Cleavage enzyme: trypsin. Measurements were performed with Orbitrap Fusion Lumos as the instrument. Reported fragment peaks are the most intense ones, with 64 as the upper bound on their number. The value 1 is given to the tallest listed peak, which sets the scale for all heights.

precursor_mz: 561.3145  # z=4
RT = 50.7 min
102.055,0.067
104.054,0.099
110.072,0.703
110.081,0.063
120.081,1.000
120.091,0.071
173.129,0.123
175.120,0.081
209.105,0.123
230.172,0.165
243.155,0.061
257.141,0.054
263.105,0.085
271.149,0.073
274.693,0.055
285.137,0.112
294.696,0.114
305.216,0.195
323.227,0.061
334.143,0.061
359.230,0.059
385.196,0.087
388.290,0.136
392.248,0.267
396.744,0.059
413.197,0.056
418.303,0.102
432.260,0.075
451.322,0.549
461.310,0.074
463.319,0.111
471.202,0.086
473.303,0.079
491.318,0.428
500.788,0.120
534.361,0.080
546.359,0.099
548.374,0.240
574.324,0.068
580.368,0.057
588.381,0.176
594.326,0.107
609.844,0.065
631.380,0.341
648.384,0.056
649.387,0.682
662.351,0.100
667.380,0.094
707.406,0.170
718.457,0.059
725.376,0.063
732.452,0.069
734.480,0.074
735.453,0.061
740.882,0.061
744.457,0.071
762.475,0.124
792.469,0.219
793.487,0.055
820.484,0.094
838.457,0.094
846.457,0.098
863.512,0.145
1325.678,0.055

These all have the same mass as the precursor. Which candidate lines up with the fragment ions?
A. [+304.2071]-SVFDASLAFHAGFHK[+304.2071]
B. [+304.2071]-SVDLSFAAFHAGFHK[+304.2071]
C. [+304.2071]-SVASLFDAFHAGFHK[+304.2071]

Best fit: C

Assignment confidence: high, 99%
Fragment assignments: 110.07 = imm. H, 120.08 = imm. F, 209.11 = HA internal, 257.14 = FH-CO internal, 263.11 = FD internal, 285.14 = FH internal, 294.70 = y2++, 305.22 = whole tag, 334.14 = FDA internal, 392.25 = b1, 396.74 = y4++, 413.20 = FHAG internal, 432.26 = y5++, 451.32 = y1, 463.32 = a2, 471.20 = DAFH internal, 473.30 = b2-H2O, 491.32 = b2, 500.79 = y6++, 534.36 = a3, 574.32 = y7++, 588.38 = y2, 609.84 = y8++, 631.38 = b4-H2O, 649.39 = b4, 734.48 = a5, 735.45 = y3, 740.88 = y10++, 744.46 = b5-H2O, 762.48 = b5, 792.47 = y4, 863.51 = y5